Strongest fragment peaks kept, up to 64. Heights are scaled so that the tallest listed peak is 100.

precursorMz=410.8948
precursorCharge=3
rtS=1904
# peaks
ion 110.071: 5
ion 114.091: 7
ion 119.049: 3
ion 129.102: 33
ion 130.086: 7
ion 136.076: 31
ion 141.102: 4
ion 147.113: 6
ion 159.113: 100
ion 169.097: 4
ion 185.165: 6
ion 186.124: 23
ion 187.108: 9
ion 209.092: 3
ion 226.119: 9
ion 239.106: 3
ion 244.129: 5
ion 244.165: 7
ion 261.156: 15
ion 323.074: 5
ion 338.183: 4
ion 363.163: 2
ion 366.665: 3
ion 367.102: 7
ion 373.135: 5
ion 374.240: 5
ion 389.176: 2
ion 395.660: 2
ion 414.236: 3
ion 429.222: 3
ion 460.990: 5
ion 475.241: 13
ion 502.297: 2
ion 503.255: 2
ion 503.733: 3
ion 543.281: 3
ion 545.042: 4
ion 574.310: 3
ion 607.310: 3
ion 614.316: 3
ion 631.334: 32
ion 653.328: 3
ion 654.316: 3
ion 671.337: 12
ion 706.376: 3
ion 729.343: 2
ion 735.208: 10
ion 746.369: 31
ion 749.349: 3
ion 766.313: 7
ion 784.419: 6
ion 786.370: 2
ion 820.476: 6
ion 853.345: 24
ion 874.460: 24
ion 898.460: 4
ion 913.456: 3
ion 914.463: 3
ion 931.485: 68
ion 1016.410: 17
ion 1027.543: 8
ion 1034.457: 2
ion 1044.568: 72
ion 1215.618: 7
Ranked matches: {"SVLGKDEQINK": 0.99}
Elemental formula: C52H91N15O19
Precursor error: +0.8 ppm
Explained intensity: 61%
Bonds covered: 8 of 10
Protein: E3 ubiquitin-protein ligase Topors (TOPORS, Q9NS56)
Species: Homo sapiens
Residues the ladder does not order: S1-V2, D6-E7
Peak identities: 159.113 a2 | 1044.568 y9 | 931.485 y8 | 129.102 y1-H2O | 746.369 y6 | 874.460 y7 | 186.124 int GK | 261.156 y2 | 187.108 b2 | 1027.543 y9-NH3 | 130.086 y1-NH3 | 147.113 y1 | 373.135 int DEQ | 244.129 y2-NH3 | 374.240 y3 | 169.097 b2-H2O | 429.222 b8++ | 914.463 y8-NH3 | 414.236 int LGKD | 614.316 y5-NH3 | 729.343 y6-NH3 | 502.297 y4

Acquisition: Sampled organism(s): Homo sapiens. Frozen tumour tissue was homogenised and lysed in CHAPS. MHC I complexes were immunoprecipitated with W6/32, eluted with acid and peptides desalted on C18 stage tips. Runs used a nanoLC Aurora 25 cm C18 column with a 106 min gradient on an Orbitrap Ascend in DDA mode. Sample conditions: material: primary tumor tissue (colon); clinical group: gastrointestinal stromal tumor; extract: HLA class I peptides (W6/32 immunoprecipitation). The spectra come from peptides that were not subjected to protease digestion. Acquired on Orbitrap Ascend.